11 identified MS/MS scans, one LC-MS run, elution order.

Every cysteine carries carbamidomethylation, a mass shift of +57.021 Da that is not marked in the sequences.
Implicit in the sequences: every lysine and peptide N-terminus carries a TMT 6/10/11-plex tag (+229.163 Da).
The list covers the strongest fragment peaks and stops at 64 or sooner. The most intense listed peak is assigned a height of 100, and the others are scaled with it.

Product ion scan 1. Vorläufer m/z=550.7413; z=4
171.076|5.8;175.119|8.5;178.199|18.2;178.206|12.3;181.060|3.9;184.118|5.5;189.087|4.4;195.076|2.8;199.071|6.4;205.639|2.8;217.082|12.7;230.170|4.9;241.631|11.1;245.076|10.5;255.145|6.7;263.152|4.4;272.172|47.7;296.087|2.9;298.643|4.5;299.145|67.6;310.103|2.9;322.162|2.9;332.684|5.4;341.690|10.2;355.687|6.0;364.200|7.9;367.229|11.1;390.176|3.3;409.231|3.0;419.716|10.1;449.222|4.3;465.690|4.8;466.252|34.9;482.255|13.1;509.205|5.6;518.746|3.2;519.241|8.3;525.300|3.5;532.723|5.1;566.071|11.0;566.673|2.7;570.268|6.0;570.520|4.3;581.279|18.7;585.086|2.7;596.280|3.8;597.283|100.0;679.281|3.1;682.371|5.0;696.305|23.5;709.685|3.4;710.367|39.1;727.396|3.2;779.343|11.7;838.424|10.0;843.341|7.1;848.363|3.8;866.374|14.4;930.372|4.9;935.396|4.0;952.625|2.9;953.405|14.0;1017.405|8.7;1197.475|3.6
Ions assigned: 175.119 (y1), 272.172 (y2), 409.231 (y3), 466.252 (y4), 581.279 (y5), 696.305 (y6), 843.341 (y7), 930.372 (y8), 465.690 (y8^2), 1017.405 (y9), 509.205 (y9^2), 367.229 (b1), 184.118 (b1^2), 482.255 (b2), 241.631 (b2^2), 597.283 (b3), 299.145 (b3^2), 710.367 (b4), 355.687 (b4^2), 838.424 (b5), 419.716 (b5^2), 255.145 (y2-NH3), 449.222 (y4-NH3), 679.281 (y6-NH3), 779.343 (y7-CH4SO), 866.374 (y8-CH4SO), 953.405 (y9-CH4SO), 1197.475 (y11-CH4SO), 518.746 (b7-H2O^2), 519.241 (b7-NH3^2), 682.371 (a4), 189.087 (int(TD-CO)), 199.071 (int(TD-H2O)), 217.082 (int(TD)), 245.076 (int(DE)), 230.170 (whole tag)
Proposed sequence: HDDLQTDESSM(ox)DDGHPR (prob. 99%)
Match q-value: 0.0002
Neutral mass: 2198.936 Da

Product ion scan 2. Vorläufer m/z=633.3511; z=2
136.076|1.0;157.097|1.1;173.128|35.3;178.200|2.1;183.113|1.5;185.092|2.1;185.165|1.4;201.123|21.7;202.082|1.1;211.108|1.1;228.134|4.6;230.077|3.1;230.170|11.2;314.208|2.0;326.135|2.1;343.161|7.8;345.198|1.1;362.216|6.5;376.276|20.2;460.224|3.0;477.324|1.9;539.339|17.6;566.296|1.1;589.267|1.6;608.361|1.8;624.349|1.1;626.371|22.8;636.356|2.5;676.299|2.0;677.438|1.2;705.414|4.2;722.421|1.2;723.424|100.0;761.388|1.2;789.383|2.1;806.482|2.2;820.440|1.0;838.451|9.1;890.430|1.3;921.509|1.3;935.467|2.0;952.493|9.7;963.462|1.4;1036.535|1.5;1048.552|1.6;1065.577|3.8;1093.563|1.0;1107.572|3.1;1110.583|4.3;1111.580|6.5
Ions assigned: 376.276 (y1), 477.324 (y2), 677.438 (y4), 806.482 (y5), 921.509 (y6), 345.198 (b1), 460.224 (b2), 589.267 (b3), 676.299 (b4), 789.383 (b5), 890.430 (b6), 761.388 (a5), 624.349 (p-H2O^2), 230.170 (whole tag)
Proposed sequence: DDESLTK (prob. 90%)
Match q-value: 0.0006
Neutral mass: 1264.688 Da

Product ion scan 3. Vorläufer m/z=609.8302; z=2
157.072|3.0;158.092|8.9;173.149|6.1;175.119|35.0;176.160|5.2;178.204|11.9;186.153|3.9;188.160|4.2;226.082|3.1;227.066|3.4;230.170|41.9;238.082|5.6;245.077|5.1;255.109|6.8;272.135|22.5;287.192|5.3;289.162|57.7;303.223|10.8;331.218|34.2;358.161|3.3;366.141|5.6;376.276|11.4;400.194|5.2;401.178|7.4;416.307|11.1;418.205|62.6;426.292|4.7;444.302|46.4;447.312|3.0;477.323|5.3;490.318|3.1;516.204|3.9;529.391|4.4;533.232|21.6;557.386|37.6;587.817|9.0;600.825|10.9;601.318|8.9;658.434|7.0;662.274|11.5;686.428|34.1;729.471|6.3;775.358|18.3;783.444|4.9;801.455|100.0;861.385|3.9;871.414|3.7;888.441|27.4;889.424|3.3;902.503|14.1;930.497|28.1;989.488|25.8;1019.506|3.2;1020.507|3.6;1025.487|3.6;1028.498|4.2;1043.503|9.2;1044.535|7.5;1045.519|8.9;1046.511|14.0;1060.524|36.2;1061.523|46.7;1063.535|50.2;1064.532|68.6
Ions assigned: 175.119 (y1), 289.162 (y2), 418.205 (y3), 533.232 (y4), 662.274 (y5), 775.358 (y6), 888.441 (y7), 331.218 (b1), 444.302 (b2), 557.386 (b3), 686.428 (b4), 801.455 (b5), 930.497 (b6), 1044.535 (b7), 158.092 (y1-NH3), 272.135 (y2-NH3), 400.194 (y3-H2O), 401.178 (y3-NH3), 516.204 (y4-NH3), 871.414 (y7-NH3), 426.292 (b2-H2O), 783.444 (b5-H2O), 303.223 (a1), 416.307 (a2), 529.391 (a3), 658.434 (a4), 902.503 (a6), 600.825 (p-H2O^2), 601.318 (p-NH3^2), 227.066 (int(ED-H2O)), 245.077 (int(ED)), 358.161 (int(LED)), 230.170 (whole tag)
Proposed sequence: TILEDENR (prob. 99%)
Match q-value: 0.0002
Neutral mass: 1217.646 Da

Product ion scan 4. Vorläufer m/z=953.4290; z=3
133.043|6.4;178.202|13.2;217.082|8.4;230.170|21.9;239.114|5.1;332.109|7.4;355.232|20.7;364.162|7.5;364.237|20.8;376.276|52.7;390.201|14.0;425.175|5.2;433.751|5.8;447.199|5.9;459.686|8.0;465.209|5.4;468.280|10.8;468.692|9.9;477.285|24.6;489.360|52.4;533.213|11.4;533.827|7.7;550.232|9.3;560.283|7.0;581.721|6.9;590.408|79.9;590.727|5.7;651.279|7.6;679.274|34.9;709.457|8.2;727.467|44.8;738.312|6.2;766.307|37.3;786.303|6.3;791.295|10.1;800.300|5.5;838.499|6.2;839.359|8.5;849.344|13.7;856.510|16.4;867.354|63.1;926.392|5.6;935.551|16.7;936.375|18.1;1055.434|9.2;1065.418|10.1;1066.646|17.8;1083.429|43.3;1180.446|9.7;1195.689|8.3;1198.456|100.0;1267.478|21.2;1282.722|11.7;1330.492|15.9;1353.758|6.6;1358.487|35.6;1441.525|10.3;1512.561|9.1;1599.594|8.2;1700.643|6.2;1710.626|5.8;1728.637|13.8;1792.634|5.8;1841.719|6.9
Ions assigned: 376.276 (y1), 489.360 (y2), 590.408 (y3), 727.467 (y4), 364.237 (y4^2), 856.510 (y5), 477.285 (y6^2), 1066.646 (y7), 533.827 (y7^2), 1195.689 (y8), 1282.722 (y9), 1353.758 (y10), 390.201 (b1), 550.232 (b2), 679.274 (b3), 766.307 (b4), 867.354 (b5), 1083.429 (b7), 1198.456 (b8), 1358.487 (b9), 1792.634 (b13), 709.457 (y4-H2O), 355.232 (y4-H2O^2), 838.499 (y5-H2O), 935.551 (y6-H2O), 468.280 (y6-H2O^2), 849.344 (b5-H2O), 936.375 (b6-H2O), 1065.418 (b7-H2O), 1180.446 (b8-H2O), 1441.525 (b10-CH4SO), 1512.561 (b11-CH4SO), 1599.594 (b12-CH4SO), 1728.637 (b13-CH4SO), 1841.719 (b14-CH4SO), 651.279 (a3), 738.312 (a4), 839.359 (a5), 1055.434 (a7), 1330.492 (a9), 217.082 (int(ES)), 239.114 (int(HT)), 332.109 (int(SED)), 364.162 (int(PEH)), 465.209 (int(PEHT)), 133.043 (immonium C(cam)), 230.170 (whole tag)
Proposed sequence: CCESTSEDCM(ox)ASELPEHTIK (prob. 99%)
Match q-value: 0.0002
Neutral mass: 2857.265 Da

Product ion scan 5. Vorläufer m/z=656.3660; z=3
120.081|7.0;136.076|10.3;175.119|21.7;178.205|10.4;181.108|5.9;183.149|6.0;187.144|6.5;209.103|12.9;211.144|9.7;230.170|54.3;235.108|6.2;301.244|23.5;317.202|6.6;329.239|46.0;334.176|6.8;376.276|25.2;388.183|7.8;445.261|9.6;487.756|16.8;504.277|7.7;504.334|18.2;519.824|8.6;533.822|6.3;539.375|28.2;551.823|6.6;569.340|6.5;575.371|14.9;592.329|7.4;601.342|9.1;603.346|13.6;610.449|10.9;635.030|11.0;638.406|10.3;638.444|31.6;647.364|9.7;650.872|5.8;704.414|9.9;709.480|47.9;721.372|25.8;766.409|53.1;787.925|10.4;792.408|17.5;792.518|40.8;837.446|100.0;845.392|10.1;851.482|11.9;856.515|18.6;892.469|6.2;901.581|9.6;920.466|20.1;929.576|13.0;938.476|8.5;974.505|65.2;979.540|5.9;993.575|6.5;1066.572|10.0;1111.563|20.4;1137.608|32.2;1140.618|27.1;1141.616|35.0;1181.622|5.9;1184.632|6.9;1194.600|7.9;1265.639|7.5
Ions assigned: 175.119 (y1), 504.277 (y4), 603.346 (y5), 766.409 (y6), 837.446 (y7), 974.505 (y8), 487.756 (y8^2), 1111.563 (y9), 329.239 (b1), 539.375 (b3), 638.444 (b4), 709.480 (b5), 856.515 (b6), 993.575 (b7), 601.342 (b9^2), 388.183 (y3-NH3), 1194.600 (y10-CH4SO), 1265.639 (y11-CH4SO), 792.518 (b6-CH4SO), 929.576 (b7-CH4SO), 592.329 (b9-H2O^2), 301.244 (a1), 610.449 (a4), 635.030 (p-CH4SO^3), 181.108 (int(HA-CO)), 183.149 (int(PL-CO)), 209.103 (int(HA)), 211.144 (int(PL)), 235.108 (int(AY)), 334.176 (int(AYV)), 136.076 (immonium Y), 230.170 (whole tag)
Proposed sequence: VPLVAM(ox)HHAYVVTER (prob. 99%)
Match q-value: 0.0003
Neutral mass: 1966.076 Da

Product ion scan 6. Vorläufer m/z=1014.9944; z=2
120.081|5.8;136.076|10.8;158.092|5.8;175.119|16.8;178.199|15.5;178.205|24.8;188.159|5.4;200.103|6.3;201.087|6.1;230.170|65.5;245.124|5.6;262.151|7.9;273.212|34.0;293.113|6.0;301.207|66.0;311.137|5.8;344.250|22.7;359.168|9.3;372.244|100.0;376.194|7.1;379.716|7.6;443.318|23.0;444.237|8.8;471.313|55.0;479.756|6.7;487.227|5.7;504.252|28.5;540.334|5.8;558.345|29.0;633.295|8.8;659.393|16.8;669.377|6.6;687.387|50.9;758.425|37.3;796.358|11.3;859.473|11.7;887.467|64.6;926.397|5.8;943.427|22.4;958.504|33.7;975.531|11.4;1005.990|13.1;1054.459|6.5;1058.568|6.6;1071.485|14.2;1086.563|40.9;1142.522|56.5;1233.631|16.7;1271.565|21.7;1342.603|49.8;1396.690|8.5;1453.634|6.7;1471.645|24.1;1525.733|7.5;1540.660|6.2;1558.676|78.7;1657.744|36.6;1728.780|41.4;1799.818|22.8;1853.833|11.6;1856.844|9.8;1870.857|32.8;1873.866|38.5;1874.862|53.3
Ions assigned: 175.119 (y1), 262.151 (y2), 376.194 (y3), 504.252 (y4), 633.295 (y5), 796.358 (y6), 943.427 (y7), 1071.485 (y8), 1142.522 (y9), 1271.565 (y10), 1342.603 (y11), 1471.645 (y12), 1558.676 (y13), 1657.744 (y14), 1728.780 (y15), 301.207 (b1), 372.244 (b2), 471.313 (b3), 558.345 (b4), 687.387 (b5), 758.425 (b6), 887.467 (b7), 958.504 (b8), 1086.563 (b9), 1233.631 (b10), 1396.690 (b11), 1525.733 (b12), 158.092 (y1-NH3), 245.124 (y2-NH3), 359.168 (y3-NH3), 487.227 (y4-NH3), 926.397 (y7-NH3), 1054.459 (y8-NH3), 1453.634 (y12-H2O), 1540.660 (y13-H2O), 540.334 (b4-H2O), 669.377 (b5-H2O), 273.212 (a1), 344.250 (a2), 443.318 (a3), 659.393 (a5), 859.473 (a7), 1058.568 (a9), 1005.990 (p-H2O^2), 200.103 (int(AQ)), 201.087 (int(EA)), 293.113 (int(YE)), 311.137 (int(FY)), 120.081 (immonium F), 136.076 (immonium Y), 230.170 (whole tag)
Proposed sequence: AAVSEAEAQFYEQNSR (prob. 99%)
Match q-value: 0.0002
Neutral mass: 2027.974 Da

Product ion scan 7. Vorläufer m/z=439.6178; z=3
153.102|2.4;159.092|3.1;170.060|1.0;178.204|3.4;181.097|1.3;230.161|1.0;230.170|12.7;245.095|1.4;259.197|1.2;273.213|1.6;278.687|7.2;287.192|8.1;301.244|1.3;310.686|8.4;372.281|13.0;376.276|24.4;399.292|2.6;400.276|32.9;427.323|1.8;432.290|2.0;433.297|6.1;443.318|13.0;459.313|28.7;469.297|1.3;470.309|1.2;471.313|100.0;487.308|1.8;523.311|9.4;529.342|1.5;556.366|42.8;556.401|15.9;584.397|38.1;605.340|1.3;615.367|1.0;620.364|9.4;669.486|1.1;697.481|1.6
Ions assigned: 376.276 (y1), 523.311 (y2), 620.364 (y3), 310.686 (y3^2), 287.192 (b1), 400.276 (b2), 471.313 (b3), 584.397 (b4), 697.481 (b5), 459.313 (y2-CH4SO), 556.366 (y3-CH4SO), 278.687 (y3-CH4SO^2), 259.197 (a1), 372.281 (a2), 443.318 (a3), 556.401 (a4), 669.486 (a5), 245.095 (int(PM(ox))), 230.170 (whole tag)
Proposed sequence: GIAIIPM(ox)K (prob. 99%)
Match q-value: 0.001
Neutral mass: 1315.832 Da

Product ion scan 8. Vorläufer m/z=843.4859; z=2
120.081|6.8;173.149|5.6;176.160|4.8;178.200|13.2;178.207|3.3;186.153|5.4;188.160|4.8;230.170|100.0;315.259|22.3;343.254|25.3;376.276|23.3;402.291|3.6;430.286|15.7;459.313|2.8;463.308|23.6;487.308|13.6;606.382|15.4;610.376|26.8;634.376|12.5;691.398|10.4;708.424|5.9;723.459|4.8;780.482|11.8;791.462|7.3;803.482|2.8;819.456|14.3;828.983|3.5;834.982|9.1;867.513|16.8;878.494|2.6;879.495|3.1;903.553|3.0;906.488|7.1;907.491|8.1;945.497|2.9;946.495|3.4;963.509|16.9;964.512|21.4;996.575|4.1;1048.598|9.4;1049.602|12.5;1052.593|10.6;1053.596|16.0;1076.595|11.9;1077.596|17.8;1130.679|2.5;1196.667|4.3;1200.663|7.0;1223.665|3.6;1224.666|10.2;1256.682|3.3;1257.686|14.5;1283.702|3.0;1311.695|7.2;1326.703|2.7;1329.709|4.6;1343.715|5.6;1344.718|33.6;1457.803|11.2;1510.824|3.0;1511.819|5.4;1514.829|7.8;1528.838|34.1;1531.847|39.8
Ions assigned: 376.276 (y1), 463.308 (y2), 610.376 (y3), 723.459 (y4), 780.482 (y5), 867.513 (y6), 1052.593 (y8), 1256.682 (y10), 1343.715 (y11), 343.254 (b1), 430.286 (b2), 487.308 (b3), 634.376 (b4), 691.398 (b5), 819.456 (b6), 906.488 (b7), 963.509 (b8), 1076.595 (b9), 1223.665 (b10), 945.497 (b8-H2O), 315.259 (a1), 402.291 (a2), 459.313 (a3), 606.382 (a4), 791.462 (a6), 878.494 (a7), 1048.598 (a9), 120.081 (immonium F), 230.170 (whole tag), 907.491 (b7 13C), 946.495 (b8-H2O 13C)
Proposed sequence: LSGFGQSGIFSK (prob. 99%)
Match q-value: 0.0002
Neutral mass: 1684.957 Da

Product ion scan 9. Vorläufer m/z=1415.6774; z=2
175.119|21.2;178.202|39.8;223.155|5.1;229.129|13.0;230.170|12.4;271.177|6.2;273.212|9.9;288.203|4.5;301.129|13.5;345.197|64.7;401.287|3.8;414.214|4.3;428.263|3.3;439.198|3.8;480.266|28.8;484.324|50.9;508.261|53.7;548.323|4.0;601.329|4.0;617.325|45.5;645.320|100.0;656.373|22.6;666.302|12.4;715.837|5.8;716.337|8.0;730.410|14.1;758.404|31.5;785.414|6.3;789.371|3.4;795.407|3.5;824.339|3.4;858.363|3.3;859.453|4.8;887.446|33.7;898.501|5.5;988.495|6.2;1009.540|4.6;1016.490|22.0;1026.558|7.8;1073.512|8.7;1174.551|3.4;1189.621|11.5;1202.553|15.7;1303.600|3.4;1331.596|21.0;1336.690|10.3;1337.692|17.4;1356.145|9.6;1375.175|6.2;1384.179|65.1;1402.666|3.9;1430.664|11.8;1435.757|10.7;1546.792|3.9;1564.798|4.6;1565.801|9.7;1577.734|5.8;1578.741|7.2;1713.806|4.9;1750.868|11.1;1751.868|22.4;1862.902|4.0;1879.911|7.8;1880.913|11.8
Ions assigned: 175.119 (y1), 288.203 (y2), 401.287 (y3), 548.323 (y4), 345.197 (b1), 508.261 (b2), 645.320 (b3), 758.404 (b4), 887.446 (b5), 1016.490 (b6), 1073.512 (b7), 1202.553 (b8), 1331.596 (b9), 1430.664 (b10), 715.837 (b10^2), 1577.734 (b11), 789.371 (b11^2), 271.177 (y2-NH3), 484.324 (y4-CH4SO), 656.373 (y6-CH4SO), 785.414 (y7-CH4SO), 898.501 (y8-CH4SO), 1026.558 (y9-CH4SO), 1189.621 (y10-CH4SO), 1336.690 (y11-CH4SO), 1435.757 (y12-CH4SO), 1564.798 (y13-CH4SO), 1750.868 (y15-CH4SO), 1879.911 (y16-CH4SO), 480.266 (a2), 617.325 (a3), 730.410 (a4), 859.453 (a5), 988.495 (a6), 1174.551 (a8), 1303.600 (a9), 1402.666 (a10), 301.129 (int(YH)), 414.214 (int(YHI)), 439.198 (int(FYQ)), 230.170 (whole tag), 716.337 (b10^2 13C), 1578.741 (b11 13C), 1751.868 (y15-CH4SO 13C), 1880.913 (y16-CH4SO 13C)
Proposed sequence: DYHIEEGEEVFYQLEGDM(ox)ILR (prob. 99%)
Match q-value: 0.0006
Neutral mass: 2829.340 Da

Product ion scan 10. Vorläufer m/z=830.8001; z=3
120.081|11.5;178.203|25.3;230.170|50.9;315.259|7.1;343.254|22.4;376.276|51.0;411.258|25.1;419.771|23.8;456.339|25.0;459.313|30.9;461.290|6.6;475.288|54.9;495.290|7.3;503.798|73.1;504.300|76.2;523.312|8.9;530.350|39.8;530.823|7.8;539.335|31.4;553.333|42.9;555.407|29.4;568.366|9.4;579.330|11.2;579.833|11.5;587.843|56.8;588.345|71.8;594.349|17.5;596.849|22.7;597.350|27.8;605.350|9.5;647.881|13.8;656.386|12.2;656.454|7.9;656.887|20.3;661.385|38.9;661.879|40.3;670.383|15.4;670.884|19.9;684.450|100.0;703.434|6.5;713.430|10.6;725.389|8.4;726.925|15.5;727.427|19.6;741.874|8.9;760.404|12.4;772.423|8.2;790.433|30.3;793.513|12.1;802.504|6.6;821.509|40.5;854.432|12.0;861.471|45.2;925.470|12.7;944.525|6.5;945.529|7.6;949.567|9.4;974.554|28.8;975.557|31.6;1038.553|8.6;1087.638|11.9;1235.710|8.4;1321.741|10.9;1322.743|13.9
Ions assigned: 376.276 (y1), 523.312 (y2), 594.349 (y3), 725.389 (y4), 854.432 (y5), 925.470 (y6), 1038.553 (y7), 343.254 (b1), 456.339 (b2), 555.407 (b3), 684.450 (b4), 821.509 (b5), 411.258 (b5^2), 949.567 (b6), 475.288 (b6^2), 503.798 (b7^2), 553.333 (b8^2), 596.849 (b9^2), 670.383 (b10^2), 726.925 (b11^2), 459.313 (y2-CH4SO), 530.350 (y3-CH4SO), 790.433 (y5-CH4SO), 861.471 (y6-CH4SO), 974.554 (y7-CH4SO), 495.290 (b7-NH3^2), 1087.638 (b8-H2O), 587.843 (b9-H2O^2), 1321.741 (b10-H2O), 1322.743 (b10-NH3), 315.259 (a1), 656.454 (a4), 793.513 (a5), 120.081 (immonium F), 230.170 (whole tag), 504.300 (b7^2 13C), 588.345 (b9-H2O^2 13C), 597.350 (b9^2 13C), 670.884 (b10^2 13C), 727.427 (b11^2 13C), 975.557 (y7-CH4SO 13C)
Proposed sequence: LLVEHQGVSFLLAEMAM(ox)K (prob. 99%)
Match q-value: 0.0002
Neutral mass: 2489.378 Da

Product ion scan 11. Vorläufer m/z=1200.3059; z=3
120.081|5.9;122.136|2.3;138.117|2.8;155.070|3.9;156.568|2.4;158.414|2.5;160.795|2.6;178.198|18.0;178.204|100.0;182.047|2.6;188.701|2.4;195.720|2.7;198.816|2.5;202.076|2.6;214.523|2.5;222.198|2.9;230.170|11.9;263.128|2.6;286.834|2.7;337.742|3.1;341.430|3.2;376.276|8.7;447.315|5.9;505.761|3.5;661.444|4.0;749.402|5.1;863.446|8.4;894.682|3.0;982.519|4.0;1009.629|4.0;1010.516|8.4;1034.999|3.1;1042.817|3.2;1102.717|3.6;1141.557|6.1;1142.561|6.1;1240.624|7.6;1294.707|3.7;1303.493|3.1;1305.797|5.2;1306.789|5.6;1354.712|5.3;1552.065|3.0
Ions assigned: 376.276 (y1), 447.315 (y2), 661.444 (y4), 1305.797 (y10), 749.402 (b4), 863.446 (b5), 1010.516 (b6), 1141.557 (b7), 1240.624 (b8), 982.519 (a6), 120.081 (immonium F), 230.170 (whole tag), 1142.561 (b7 13C), 1306.789 (y10 13C)
Proposed sequence: YNLENFMVINAVAFDHADPSIFTVLTAK (prob. 90%)
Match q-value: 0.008
Neutral mass: 3597.896 Da

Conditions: Species sampled: Mus musculus. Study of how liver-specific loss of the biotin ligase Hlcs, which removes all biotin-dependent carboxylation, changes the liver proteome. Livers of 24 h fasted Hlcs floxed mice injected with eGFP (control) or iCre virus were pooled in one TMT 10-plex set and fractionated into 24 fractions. Conditions of this sample: run type: fraction series; material: liver; genotype: Hlcs floxed; time: 24 h fasted; tmt mix: eGFP-injected control and iCre-injected Hlcs liver knockout; fraction: 12. Enzyme used for proteolysis: trypsin. The instrument was Orbitrap Fusion Lumos, and the fragmentation method was HCD.